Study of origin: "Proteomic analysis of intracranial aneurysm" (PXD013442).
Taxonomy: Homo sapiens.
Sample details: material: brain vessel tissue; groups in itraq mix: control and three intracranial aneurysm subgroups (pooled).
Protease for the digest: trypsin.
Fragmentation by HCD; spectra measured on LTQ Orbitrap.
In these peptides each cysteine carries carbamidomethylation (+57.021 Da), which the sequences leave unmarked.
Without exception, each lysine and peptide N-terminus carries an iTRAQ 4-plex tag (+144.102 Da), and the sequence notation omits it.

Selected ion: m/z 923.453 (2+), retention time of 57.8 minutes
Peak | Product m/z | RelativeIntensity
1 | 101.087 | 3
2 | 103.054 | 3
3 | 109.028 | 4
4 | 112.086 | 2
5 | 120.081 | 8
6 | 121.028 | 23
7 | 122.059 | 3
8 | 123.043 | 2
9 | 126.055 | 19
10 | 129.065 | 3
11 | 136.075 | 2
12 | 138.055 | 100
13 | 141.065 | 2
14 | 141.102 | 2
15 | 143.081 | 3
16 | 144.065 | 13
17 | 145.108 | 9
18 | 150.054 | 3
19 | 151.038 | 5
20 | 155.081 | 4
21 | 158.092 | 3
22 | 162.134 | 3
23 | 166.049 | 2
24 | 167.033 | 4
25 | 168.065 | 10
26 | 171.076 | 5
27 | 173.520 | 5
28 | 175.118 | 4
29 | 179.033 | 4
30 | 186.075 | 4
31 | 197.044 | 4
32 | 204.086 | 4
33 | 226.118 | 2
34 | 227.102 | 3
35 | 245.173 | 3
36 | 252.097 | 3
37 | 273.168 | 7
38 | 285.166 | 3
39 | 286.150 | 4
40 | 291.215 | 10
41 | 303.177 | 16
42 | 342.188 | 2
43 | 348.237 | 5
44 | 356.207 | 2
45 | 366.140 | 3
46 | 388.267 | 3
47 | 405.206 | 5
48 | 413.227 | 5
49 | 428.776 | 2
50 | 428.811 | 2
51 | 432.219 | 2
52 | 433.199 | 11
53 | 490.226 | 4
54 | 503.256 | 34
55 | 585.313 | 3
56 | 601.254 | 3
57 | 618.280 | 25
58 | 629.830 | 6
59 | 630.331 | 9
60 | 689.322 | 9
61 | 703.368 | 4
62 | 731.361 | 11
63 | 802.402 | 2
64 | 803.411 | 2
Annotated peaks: {"imm(R-NH3)": 112.086, "cleaved tag": 145.108, "y1-NH3": 158.092, "y1": 175.118, "a1": 245.173, "b1": 273.168, "y2-H2O": 285.166, "y2-NH3": 286.150, "y2": 303.177, "a2": 405.206, "y3": 432.219, "b2": 433.199, "y4": 503.256, "b4-NH3": 601.254, "b4": 618.280, "y6": 689.322, "a5": 703.368, "b5": 731.361, "y7": 802.402}
Peptide: QCANLQNAIADAEQR
Posterior probability: 99%
Not ruled out: n/a
Modified residues: only the fixed ones
Calculated monoisotopic mass: 1844.8921 Da
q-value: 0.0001
Source protein: Keratin, type II cytoskeletal 5 (KRT5, P13647)
Species: Homo sapiens
Precursor neutral mass: 1844.891 Da
Residues the ladder does not order: A3-N4, Q6-A8, A10-D11